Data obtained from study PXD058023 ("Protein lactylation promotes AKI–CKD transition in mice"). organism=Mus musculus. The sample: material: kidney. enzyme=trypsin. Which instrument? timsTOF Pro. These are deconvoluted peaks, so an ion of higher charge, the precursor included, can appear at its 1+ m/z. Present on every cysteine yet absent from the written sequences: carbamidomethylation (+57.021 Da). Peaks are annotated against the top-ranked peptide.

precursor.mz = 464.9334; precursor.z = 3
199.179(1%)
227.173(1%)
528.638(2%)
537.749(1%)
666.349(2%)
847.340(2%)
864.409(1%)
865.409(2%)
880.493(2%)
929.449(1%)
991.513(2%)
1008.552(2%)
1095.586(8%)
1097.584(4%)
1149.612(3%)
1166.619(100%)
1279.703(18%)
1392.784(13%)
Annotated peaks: a_2 at 199.179 | b_2 at 227.173 | y_5 at 666.349 | y_6 at 880.493 | y_7-NH3 at 991.513 | y_7 at 1008.552 | y_8 at 1095.586 | y_9-NH3 at 1149.612 | y_9 at 1166.619 | y_10 at 1279.703 | parent at 1392.784
Ranking: {"LIASQK(+86.04)FTDKR": "80%", "LIASQKFTDK(+86.04)R": "10%"}
Positional isomers that this scan does not fully resolve.
Measured neutral mass: 1391.778 Da